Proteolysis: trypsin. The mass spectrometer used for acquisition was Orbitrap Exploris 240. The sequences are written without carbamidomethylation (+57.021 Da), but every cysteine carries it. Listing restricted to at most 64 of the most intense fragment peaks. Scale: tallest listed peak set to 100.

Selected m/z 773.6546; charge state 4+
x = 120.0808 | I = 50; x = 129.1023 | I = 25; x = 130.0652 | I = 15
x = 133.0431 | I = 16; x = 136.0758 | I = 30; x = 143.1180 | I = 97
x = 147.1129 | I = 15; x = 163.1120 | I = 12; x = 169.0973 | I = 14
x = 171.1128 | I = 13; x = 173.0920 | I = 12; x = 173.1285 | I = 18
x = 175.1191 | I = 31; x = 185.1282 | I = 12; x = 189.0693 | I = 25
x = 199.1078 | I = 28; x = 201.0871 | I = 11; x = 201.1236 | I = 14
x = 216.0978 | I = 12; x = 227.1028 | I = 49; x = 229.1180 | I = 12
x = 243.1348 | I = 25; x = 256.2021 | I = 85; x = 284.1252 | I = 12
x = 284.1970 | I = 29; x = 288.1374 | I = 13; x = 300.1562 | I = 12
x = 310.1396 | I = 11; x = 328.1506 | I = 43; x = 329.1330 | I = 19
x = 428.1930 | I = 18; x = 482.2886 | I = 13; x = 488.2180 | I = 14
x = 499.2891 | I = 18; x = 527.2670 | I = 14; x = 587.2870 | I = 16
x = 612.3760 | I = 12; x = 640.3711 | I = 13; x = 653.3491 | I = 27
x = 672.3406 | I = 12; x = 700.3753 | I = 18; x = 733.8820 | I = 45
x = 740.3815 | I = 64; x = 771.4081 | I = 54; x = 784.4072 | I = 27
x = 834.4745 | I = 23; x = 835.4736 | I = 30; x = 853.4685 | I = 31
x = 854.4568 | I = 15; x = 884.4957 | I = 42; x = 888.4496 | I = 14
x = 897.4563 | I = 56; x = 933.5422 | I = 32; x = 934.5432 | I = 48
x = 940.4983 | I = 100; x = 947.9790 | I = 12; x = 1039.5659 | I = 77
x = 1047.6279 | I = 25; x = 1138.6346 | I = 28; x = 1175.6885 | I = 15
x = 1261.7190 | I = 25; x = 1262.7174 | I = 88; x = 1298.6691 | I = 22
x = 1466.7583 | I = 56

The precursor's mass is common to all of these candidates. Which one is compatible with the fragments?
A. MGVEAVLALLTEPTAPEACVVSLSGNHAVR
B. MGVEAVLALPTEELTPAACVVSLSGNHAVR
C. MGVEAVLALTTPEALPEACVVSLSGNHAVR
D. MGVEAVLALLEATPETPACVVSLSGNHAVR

MGVEAVLALLEATPETPACVVSLSGNHAVR, labeled D. The counts of b and y ions that match are 16 for A, 16 for B, 16 for C and 21 for D.

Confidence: near certain, 99%
Marked peaks: {"940.4983": "y9", "143.1180": "internal AV-CO", "1039.5659": "y10", "740.3815": "y7", "1466.7583": "y14", "897.4563": "y17++", "771.4081": "b8", "227.1028": "internal PE", "733.8820": "y14++", "328.1506": "internal TPE", "884.4957": "b9", "853.4685": "y8", "175.1191": "y1", "284.1970": "internal AVL", "1138.6346": "y11", "199.1078": "internal TP", "653.3491": "y6", "784.4072": "y15++", "189.0693": "b2", "243.1348": "internal LE", "1298.6691": "y12", "173.1285": "internal SL-CO", "700.3753": "b7", "587.2870": "b6", "133.0431": "Imm-C(cam)", "488.2180": "b5", "169.0973": "internal PA", "888.4496": "y17-H2O++", "201.1236": "internal SL", "527.2670": "internal PACVV", "482.2886": "y4", "171.1128": "internal AV", "288.1374": "b3", "300.1562": "internal VEA", "185.1282": "internal LA", "229.1180": "internal VE", "173.0920": "internal AT", "947.9790": "y18++", "310.1396": "internal TPE-H2O", "201.0871": "internal EA"}